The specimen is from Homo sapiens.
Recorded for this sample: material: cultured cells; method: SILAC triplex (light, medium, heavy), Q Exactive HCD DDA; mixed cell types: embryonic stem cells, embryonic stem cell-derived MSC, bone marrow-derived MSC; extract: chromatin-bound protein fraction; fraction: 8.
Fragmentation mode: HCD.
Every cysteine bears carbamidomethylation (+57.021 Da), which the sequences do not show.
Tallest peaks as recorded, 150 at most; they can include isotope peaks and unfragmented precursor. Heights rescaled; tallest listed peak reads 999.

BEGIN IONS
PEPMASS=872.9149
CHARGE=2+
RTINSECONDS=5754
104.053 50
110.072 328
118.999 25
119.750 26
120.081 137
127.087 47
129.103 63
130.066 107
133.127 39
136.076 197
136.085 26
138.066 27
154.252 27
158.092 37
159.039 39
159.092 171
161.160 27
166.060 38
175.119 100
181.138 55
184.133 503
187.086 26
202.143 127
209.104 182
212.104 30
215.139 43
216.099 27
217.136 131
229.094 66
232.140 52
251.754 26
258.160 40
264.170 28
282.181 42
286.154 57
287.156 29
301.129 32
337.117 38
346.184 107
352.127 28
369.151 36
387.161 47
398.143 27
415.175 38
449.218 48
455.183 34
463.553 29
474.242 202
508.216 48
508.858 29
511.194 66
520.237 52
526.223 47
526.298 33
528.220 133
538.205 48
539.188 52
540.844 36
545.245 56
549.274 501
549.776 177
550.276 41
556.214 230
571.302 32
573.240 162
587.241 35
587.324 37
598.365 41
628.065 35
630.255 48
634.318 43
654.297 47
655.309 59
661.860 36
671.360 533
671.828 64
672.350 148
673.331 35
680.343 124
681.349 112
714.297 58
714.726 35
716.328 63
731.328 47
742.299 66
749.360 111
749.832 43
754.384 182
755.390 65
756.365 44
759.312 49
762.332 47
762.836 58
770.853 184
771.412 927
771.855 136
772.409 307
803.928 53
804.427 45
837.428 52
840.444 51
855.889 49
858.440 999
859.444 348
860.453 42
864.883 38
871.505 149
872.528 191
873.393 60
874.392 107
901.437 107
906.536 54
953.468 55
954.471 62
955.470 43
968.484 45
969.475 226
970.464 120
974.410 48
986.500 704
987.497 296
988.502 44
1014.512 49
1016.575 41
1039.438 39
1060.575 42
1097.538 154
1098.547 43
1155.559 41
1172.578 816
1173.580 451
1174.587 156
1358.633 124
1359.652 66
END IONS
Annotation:
y1 +R: 175.12
y2 +G: 232.14
y3 +N: 346.18
y4 +Q: 474.24
y5 +I: 587.32
y7 +PS: 771.41
y8 +S: 858.44
y9 +Q: 986.50
y10 +W: 1172.58
b4: 387.16
b5 +W: 573.24
b6 +W: 759.31
b8 +QS: 974.41
y1-NH3: 158.09
y7-NH3: 754.38
y9-H2O: 968.48
y9-NH3: 969.48
y10-NH3: 1155.56
b4-H2O: 369.15
b5-NH3: 556.21
b6-NH3: 742.30
a5: 545.25
a6: 731.33
internal TN: 216.10
internal NN: 229.09
internal NW: 301.13
internal NNW: 415.18
immonium W: 159.09
y7-NH3 isotope: 755.39
y7 isotope: 772.41
y8 isotope: 859.44
y8 2nd isotope: 860.45
y9 isotope: 987.50
y9 2nd isotope: 988.50
y10 isotope: 1173.58
y10 2nd isotope: 1174.59
Candidate: GTNNWWQSPSIQNGR (prob. 0.99)
Modifications: none; Molecular formula: C75H109N25O24; Theoretical neutral mass: 1743.8077 Da; Precursor error: +4.3 ppm; Explained intensity: 48%; Cleavages seen: 10 of 14; Neutral mass: 1743.815 Da